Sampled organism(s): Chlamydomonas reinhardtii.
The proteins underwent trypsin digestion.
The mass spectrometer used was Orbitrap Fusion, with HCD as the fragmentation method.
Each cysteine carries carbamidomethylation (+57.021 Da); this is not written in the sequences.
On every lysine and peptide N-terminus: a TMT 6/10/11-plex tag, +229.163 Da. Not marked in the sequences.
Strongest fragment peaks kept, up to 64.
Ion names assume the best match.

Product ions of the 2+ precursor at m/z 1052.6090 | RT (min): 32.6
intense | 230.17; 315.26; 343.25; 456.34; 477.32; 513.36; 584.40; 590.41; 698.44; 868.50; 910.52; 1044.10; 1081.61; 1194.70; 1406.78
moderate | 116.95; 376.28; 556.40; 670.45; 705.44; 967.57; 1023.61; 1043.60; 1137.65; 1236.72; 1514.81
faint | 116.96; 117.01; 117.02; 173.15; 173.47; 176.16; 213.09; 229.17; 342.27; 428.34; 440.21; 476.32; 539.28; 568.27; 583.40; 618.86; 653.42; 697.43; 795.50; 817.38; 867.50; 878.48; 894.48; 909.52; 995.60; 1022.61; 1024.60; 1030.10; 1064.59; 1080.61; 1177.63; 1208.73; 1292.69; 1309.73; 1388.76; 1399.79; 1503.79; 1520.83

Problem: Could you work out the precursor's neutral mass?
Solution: M = (m/z − 1.00728) × 2 = 2103.203 Da.

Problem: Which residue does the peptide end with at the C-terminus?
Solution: Lysine [K].

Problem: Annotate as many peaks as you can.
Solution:
  376.28 y1 +K
  477.32 y2 +T
  590.41 y3 +I
  705.44 y4 +D
  868.50 y5 +Y
  967.57 y6 +V
  1081.61 y7 +N
  1194.70 y8 +I
  1309.73 y9 +D
  1406.78 y10 +P
  1520.83 y11 +N
  343.25 b1 +I
  456.34 b2 +L
  513.36 b3 +G
  584.40 b4 +A
  698.44 b5 +N
  910.52 b7 +PD
  1023.61 b8 +I
  1137.65 b9 +N
  1236.72 b10 +V
  1399.79 b11 +Y
  1514.81 b12 +D
  1064.59 y7-NH3
  1292.69 y9-NH3
  1388.76 y10-H2O
  1503.79 y11-NH3
  315.26 a1
  428.34 a2
  556.40 a4
  670.45 a5
  995.60 a8
  1208.73 a10
  1043.60 p-H2O^2+
  1044.10 p-NH3^2+
  213.09 int PD
  440.21 int NPDI
  539.28 int PDINV
  230.17 cleaved tag

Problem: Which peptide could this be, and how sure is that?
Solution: ILGANPDINVYDITK
Assignment confidence: 99%

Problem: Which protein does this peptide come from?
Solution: Carboxypeptidase (CHLRE_06g279400v5, A8J1Y2), residues 288 to 302.

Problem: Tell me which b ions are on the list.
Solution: b1, b2, b3, b4, b5, b7, b8, b9, b10, b11 and b12.

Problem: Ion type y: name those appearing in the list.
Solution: y1, y2, y3, y4, y5, y6, y7, y8, y9, y10 and y11.